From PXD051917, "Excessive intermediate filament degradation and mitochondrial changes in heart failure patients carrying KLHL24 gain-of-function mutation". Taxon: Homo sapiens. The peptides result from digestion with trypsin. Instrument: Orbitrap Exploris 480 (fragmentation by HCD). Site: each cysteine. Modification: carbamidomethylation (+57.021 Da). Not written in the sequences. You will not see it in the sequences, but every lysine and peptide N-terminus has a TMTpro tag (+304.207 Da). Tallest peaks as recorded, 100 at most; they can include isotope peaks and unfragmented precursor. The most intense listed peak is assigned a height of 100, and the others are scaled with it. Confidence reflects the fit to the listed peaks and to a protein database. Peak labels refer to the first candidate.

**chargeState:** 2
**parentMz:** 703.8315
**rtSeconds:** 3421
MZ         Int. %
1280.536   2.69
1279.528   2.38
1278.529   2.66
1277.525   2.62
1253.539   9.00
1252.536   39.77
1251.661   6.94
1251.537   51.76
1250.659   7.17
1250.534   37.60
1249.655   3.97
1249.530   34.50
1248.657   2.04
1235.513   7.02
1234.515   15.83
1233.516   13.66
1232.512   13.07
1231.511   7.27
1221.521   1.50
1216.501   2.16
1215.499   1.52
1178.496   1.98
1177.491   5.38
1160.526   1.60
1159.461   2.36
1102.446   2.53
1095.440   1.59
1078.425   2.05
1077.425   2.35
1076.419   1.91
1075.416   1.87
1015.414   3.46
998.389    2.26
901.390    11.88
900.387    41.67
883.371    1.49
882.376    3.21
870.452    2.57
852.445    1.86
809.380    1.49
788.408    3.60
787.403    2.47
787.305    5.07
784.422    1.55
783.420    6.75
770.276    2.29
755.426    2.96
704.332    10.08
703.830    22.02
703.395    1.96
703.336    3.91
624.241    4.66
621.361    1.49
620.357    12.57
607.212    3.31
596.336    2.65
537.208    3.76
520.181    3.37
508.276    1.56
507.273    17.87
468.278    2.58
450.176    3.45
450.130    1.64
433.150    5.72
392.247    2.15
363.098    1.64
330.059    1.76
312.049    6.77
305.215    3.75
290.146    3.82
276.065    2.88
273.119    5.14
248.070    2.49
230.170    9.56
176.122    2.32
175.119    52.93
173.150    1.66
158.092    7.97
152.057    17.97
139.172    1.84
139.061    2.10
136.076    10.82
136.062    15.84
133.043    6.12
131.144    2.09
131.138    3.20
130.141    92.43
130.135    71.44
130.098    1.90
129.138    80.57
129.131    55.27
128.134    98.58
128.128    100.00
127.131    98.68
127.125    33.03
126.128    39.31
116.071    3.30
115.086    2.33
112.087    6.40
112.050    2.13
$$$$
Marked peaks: 175.119 -> y1 +R; 290.146 -> y2 +D; 450.176 -> y3 +C; 537.208 -> y4 +S; 624.241 -> y5 +S; 787.305 -> y6 +Y; 900.387 -> y7 +L; 1015.414 -> y8 +D; 392.247 -> b1 +S; 507.273 -> b2 +D; 620.357 -> b3 +L; 783.420 -> b4 +Y; 870.452 -> b5 +S; 158.092 -> y1-NH3; 273.119 -> y2-NH3; 433.150 -> y3-NH3; 520.181 -> y4-NH3; 607.212 -> y5-NH3; 770.276 -> y6-NH3; 882.376 -> y7-H2O; 998.389 -> y8-NH3; 852.445 -> b5-H2O; 755.426 -> a4; 703.830 -> precursor++; 363.098 -> int SCD; 450.130 -> int SSCD; 112.087 -> imm R-NH3; 133.043 -> imm C(cam); 136.076 -> imm Y; 305.215 -> intact tag; 126.128 -> tag reporter; 127.125 -> tag reporter; 127.131 -> tag reporter; 128.128 -> tag reporter; 128.134 -> tag reporter; 129.131 -> tag reporter; 129.138 -> tag reporter; 130.135 -> tag reporter; 130.141 -> tag reporter; 131.138 -> tag reporter; 131.144 -> tag reporter; 176.122 -> y1 isotope; 508.276 -> b2 isotope; 621.361 -> b3 isotope; 704.332 -> precursor++ isotope; 784.422 -> b4 isotope; 901.390 -> y7 isotope
Suggested sequence: SDLYSSCDR, probability 0.99
Theoretical neutral mass: 1405.6468 Da
Precursor mass error: +1.1 ppm
Intensity explained: 71%
Protein: RNA binding motif protein, X-linked-like-1 (RBMXL1, Q96E39)
Residues: 332-340
Taxon: Homo sapiens
Precursor neutral mass: 1405.648 Da
Order taken from the database: none